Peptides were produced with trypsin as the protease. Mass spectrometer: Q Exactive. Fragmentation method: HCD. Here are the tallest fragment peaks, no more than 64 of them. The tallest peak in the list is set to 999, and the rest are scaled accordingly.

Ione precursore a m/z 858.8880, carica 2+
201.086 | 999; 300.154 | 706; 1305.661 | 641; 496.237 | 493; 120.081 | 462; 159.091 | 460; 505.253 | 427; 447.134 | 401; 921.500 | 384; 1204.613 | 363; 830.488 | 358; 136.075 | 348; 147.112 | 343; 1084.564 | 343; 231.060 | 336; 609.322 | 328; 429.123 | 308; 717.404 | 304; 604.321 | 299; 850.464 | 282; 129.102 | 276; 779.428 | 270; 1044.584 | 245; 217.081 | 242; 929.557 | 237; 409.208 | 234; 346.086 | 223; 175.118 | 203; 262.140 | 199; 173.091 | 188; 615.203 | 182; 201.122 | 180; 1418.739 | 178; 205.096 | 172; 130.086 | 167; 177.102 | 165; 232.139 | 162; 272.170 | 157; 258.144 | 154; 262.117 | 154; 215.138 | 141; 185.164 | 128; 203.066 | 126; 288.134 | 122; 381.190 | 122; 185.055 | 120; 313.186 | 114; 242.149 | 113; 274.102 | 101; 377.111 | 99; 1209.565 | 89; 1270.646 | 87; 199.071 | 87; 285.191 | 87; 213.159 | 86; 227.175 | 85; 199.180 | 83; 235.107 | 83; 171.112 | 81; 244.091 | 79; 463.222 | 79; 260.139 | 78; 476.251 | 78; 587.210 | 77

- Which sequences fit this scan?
  DDDTWYAAGILSFDK
Match probability: 99%

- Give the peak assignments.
  F immonium = 120.081, y1-H2O = 129.102, y1-NH3 = 130.086, Y immonium = 136.075, y1 = 147.112, W immonium = 159.091, GI internal = 171.112, DT-H2O internal = 199.071, IL-CO internal = 199.180, LS internal = 201.122, a2 = 203.066, DT internal = 217.081, IL internal = 227.175, b2 = 231.060, YA internal = 235.107, AGI internal = 242.149, TW-CO internal = 260.139, y2 = 262.140, TW internal = 288.134, AAGI internal = 313.186, b3 = 346.086, y3 = 409.208, b4-H2O = 429.123, b4 = 447.134, y4 = 496.237, y5 = 609.322, b5-H2O = 615.203, y7 = 779.428, y8 = 850.464, y9 = 921.500, y10 = 1084.564, y11 = 1270.646
Further peaks fit a co-eluting peptide: AEVITC(cam)DVLLVC(cam)IGR, 2+, precursor 859.45. Ions: y1 = 175.118, b2 = 201.086, y2 = 232.139, b3 = 300.154, y4 = 505.253, y5 = 604.321, y6 = 717.404, y7 = 830.488, y8 = 929.557, y9 = 1044.584, y10 = 1204.613, y11 = 1305.661, y12 = 1418.739